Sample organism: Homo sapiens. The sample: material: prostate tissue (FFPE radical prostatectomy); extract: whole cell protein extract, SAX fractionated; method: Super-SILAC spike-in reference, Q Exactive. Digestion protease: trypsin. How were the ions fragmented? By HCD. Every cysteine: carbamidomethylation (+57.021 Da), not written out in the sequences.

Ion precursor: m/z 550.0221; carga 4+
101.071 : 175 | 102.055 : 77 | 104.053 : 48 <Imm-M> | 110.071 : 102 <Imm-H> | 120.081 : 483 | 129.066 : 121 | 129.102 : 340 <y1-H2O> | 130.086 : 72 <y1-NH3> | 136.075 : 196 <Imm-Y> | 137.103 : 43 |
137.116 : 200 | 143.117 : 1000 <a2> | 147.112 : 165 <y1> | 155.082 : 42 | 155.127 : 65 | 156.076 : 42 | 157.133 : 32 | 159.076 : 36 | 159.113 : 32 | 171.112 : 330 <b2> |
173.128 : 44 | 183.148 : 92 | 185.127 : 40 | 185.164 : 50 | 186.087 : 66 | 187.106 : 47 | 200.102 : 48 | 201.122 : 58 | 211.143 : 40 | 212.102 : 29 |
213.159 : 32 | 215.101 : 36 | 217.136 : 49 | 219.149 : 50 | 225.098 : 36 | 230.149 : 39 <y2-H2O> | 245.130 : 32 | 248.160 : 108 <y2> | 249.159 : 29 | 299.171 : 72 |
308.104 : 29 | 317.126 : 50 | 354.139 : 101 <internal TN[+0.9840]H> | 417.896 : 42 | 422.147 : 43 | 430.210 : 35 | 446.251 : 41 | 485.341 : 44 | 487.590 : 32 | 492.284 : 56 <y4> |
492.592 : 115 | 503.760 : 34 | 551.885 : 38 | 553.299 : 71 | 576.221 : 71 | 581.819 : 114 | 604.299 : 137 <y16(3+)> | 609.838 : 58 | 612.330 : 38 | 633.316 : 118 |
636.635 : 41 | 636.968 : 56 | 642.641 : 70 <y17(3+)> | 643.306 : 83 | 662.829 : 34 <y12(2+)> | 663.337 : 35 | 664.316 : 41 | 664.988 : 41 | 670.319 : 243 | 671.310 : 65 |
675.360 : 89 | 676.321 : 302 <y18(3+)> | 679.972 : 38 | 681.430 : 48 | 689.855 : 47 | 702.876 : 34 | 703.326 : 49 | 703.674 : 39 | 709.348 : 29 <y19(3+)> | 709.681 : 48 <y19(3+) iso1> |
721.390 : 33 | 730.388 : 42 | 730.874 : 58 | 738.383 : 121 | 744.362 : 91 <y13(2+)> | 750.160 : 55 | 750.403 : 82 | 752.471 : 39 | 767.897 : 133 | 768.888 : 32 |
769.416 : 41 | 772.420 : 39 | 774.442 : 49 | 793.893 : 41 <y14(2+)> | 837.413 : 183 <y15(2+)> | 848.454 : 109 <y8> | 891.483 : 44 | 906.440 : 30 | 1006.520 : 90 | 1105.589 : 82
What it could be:
1. AVTN[+0.9840]HSVYCSTKGALDMLTK (prob. 75%)
2. AVTNHSVYCSTKGALDMLTK with an M+1 precursor (prob. 25%)
The 1 Da shift has two readings: isotope or deamidation.
From protein: L-xylulose reductase (DCXR, Q7Z4W1); Residues: 142-161